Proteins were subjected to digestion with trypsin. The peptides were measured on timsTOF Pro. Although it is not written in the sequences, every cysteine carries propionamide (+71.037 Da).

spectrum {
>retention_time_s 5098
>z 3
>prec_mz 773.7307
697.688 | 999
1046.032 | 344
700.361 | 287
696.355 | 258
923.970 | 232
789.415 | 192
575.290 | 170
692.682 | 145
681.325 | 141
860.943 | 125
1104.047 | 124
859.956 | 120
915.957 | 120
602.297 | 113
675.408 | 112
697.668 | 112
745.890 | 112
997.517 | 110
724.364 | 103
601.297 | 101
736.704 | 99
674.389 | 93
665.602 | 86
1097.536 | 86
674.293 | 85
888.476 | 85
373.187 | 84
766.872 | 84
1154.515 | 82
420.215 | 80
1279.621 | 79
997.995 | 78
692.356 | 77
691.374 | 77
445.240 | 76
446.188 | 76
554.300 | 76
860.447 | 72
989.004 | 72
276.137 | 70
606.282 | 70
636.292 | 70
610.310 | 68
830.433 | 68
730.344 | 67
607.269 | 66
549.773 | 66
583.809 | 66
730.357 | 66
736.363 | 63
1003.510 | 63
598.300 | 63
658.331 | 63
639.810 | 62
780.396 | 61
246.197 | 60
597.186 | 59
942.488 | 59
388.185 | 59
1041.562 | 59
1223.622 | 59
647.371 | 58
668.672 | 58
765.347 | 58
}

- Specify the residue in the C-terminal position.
  Lysine (K).

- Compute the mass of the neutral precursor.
  Mass (neutral) 2318.170 Da, computed as (m/z − 1.00728) × 3.

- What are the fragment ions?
  697.688  y18+++
1046.032  y18++
696.355  y12++
923.970  y16++
789.415  y6
575.290  y10++
859.956  y15++
745.890  y13++
997.517  y17++
601.297  b5
674.389  y5
888.476  y7
373.187  int(PFQ)
989.004  y17-NH3++
730.344  b6
639.810  y11++
1041.562  b9

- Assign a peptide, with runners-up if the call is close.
  LDPFQEVVLESSSVDELREK (almost certain)